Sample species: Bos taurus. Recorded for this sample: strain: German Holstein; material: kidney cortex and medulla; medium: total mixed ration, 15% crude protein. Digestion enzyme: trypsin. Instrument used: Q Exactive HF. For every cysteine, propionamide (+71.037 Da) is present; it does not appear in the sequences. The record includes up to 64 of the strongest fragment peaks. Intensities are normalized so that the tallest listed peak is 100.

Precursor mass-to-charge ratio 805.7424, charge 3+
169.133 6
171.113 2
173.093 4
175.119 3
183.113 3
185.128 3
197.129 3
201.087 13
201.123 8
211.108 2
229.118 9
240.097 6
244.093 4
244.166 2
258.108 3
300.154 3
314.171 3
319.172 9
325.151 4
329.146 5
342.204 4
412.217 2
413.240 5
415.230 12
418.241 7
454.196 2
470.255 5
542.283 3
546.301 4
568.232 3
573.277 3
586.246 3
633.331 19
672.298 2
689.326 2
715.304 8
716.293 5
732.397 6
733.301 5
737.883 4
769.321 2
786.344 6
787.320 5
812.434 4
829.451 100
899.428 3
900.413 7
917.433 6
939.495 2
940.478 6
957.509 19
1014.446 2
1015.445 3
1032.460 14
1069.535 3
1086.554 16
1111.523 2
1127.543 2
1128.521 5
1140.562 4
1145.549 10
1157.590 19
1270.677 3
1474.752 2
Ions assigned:
int(PV-CO): 169.133
int(AE-CO): 173.093
y1: 175.119
int(AI): 185.128
int(PV): 197.129
int(AE): 201.087
a2: 201.123
b2-H2O: 211.108
b2: 229.118
int(EQ-H2O): 240.097
int(NE): 244.093
int(EQ): 258.108
int(AID): 300.154
int(IAE): 314.171
y3: 319.172
b3-H2O: 325.151
int(AEQ): 329.146
int(IDL): 342.204
int(QPVS): 412.217
int(AIDL): 413.240
y8++: 415.230
y4: 418.241
b4-H2O: 454.196
y9-H2O++: 470.255
y5: 546.301
b5-H2O: 568.232
b5: 586.246
y6: 633.331
b6-H2O: 715.304
b6-NH3: 716.293
y7: 732.397
b7-H2O: 786.344
b7-NH3: 787.320
y8-NH3: 812.434
y8: 829.451
b8-H2O: 899.428
b8-NH3: 900.413
b8: 917.433
y9-H2O: 939.495
y9-NH3: 940.478
y9: 957.509
b9-H2O: 1014.446
b9-NH3: 1015.445
b9: 1032.460
y10-NH3: 1069.535
y10: 1086.554
b10-H2O: 1127.543
b10-NH3: 1128.521
y11-NH3: 1140.562
b10: 1145.549
y11: 1157.590
y12: 1270.677
Peptide candidates:
1) EVNENFAIDLIAEQPVSQVGSR [0.99]
PTMs: none | Error: -1.0 ppm | Explained intensity: 93% | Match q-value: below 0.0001 | Protein: NADH dehydrogenase [ubiquinone] iron-sulfur protein 6, mitochondrial (NDUFS6, P23934) | Taxon: Bos taurus | Measured neutral mass: 2414.205 Da